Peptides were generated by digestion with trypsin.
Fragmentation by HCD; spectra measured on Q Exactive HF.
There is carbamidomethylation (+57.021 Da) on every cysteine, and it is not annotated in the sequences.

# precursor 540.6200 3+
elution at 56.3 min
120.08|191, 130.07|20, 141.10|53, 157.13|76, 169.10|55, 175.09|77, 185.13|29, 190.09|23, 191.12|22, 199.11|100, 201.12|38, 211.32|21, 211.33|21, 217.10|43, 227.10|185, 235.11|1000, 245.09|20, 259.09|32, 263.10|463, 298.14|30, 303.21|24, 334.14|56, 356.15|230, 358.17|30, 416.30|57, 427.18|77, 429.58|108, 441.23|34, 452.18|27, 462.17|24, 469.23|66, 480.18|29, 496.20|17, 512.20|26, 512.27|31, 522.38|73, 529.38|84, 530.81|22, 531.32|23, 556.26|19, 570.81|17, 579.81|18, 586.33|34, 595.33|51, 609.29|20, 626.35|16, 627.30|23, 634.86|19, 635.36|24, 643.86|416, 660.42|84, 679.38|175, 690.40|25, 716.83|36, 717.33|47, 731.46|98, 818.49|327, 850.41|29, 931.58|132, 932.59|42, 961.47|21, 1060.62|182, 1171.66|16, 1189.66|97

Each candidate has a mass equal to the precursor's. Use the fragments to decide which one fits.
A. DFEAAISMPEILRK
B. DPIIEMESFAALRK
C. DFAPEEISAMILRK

Choice C (DFAPEEISAMILRK). Ion types: b and y; matched: 5 for A, 2 for B and 15 for C.

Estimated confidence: 0.99
Peaks accounted for:
y2 303.21
y3 416.30
y4 529.38
y5 660.42
y6 731.46
y7 818.49
y8 931.58
y9 1060.62
y9++ 530.81
y10 1189.66
y10++ 595.33
y11++ 643.86
y11+++ 429.58
y12++ 679.38
b2 263.10
b3 334.14
y10-H2O 1171.66
y10-H2O++ 586.33
y11-H2O++ 634.86
b2-H2O 245.09
a2 235.11
internal-AP-CO 141.10
internal-AP 169.10
internal-PE-CO 199.11
internal-IS 201.12
internal-PE 227.10
internal-EE 259.09
internal-APE 298.14
internal-PEE 356.15
internal-APEE 427.18
internal-PEEI 469.23
internal-PEEIS 556.26
internal-PEEISA 627.30
imm. F 120.08
y9++ isotope 531.32
y11-H2O++ isotope 635.36